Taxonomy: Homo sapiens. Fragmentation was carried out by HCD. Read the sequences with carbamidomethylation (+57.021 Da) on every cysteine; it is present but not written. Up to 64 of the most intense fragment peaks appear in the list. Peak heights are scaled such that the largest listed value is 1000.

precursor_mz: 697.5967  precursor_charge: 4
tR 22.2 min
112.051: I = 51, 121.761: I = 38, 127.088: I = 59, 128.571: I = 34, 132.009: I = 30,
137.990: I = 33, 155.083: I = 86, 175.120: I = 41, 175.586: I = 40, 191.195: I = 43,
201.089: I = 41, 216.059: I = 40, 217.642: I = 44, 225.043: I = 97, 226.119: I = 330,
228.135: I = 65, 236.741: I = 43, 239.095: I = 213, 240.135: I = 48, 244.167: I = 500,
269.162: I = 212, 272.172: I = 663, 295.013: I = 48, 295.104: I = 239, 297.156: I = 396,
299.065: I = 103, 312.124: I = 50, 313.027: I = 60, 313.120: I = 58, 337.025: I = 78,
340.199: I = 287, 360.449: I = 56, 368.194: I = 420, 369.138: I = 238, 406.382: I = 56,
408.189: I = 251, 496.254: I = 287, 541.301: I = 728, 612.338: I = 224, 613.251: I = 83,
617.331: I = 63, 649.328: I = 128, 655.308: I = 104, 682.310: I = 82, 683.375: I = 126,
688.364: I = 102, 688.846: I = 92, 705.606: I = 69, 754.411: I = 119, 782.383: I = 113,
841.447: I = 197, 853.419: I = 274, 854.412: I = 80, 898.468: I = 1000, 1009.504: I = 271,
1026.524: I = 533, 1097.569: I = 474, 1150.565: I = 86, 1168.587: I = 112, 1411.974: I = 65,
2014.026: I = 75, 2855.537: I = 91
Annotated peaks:
internal-GP-CO	127.088
internal-GP	155.083
internal-AE	201.089
internal-GPA	226.119
internal-PAA	240.135
y2	244.167
internal-GPAA	297.156
internal-PAAAQG	496.254
y5	541.301
y6	612.338
y7	683.375
y16-NH3 2+	688.846
y8	754.411
y9	841.447
y10	898.468
y11-NH3	1009.504
y11	1026.524
y12	1097.569
Call: (carb)-ENGESSGPPRPSRGPAAAQGSAAAPAEPK
Conf.: 0.90
Mods: carbamylation on the N-terminus | Chemical formula: C114H183N39O43 | Calculated monoisotopic mass: 2786.3332 Da | Precursor mass error: +8.8 ppm | Share of listed intensity explained: 52% | Bonds covered: 9 of 28 | From protein: Ubiquilin-2 (UBQLN2, Q9UHD9) | Protein's organism: Homo sapiens | Precursor neutral mass: 2786.358 Da